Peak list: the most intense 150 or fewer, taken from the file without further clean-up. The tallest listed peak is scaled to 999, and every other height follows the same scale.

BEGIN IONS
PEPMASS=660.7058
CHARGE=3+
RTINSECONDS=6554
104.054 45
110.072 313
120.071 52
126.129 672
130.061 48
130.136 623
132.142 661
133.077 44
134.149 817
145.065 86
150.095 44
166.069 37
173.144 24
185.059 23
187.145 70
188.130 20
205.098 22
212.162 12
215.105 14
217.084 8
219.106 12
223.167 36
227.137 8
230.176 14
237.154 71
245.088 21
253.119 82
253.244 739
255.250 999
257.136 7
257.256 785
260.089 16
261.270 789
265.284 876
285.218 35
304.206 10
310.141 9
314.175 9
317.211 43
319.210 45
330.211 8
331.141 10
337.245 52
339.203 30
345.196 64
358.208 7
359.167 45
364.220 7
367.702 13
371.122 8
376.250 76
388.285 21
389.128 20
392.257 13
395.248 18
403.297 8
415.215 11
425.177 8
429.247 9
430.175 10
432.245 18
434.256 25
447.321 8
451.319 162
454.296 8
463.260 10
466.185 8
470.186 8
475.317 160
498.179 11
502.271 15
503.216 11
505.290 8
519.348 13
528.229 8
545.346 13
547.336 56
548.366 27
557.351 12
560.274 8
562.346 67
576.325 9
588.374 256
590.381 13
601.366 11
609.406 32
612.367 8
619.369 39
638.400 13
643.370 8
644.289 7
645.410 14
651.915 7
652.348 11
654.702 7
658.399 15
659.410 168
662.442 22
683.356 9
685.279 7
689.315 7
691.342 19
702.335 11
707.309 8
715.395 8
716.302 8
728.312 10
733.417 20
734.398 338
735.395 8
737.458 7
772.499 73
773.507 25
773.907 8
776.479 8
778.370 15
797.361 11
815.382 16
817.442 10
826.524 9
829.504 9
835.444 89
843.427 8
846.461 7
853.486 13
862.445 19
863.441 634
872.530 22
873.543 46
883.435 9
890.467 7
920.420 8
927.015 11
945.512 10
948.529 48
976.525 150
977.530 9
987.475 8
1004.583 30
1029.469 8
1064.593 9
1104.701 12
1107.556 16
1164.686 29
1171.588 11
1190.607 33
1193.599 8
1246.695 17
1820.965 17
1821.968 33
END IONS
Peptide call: [+304.2071]-AVSGDELMTLAHK[+304.2071] - 99%
Modifications: a TMTpro tag on the N-terminus and a TMTpro tag on K13
Elemental formula: C74[13C]14H148N18[15N]4O26S
Backbone bonds with an ion: 12 of 12
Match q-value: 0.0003
Observed mass: 1979.096 Da
Peak assignments: 104.05: Imm-M | 110.07: Imm-H | 126.13: reporter | 130.14: reporter | 132.14: reporter | 134.15: reporter | 330.21: y(3)^2 | 376.25: b(1) | 389.13: internal SGDE | 447.32: a(2) | 451.32: y(1) | 475.32: b(2) | 562.35: b(3) | 588.37: y(2) | 601.37: b(4)-18 | 619.37: b(4) | 654.70: precursor-18^3 | 734.40: b(5) | 735.40: b(5) M+1 | 772.50: y(4) | 773.51: y(4) M+1 | 835.44: a(6) | 863.44: b(6) | 873.54: y(5) | 948.53: a(7) | 976.53: b(7) | 977.53: b(7) M+1 | 1004.58: y(6) | 1107.56: b(8) | 1190.61: b(9)-18 | 1246.70: y(8)

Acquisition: Sample organism: Cricetulus griseus. Protein cleavage by trypsin. Acquisition instrument: timsTOF Pro.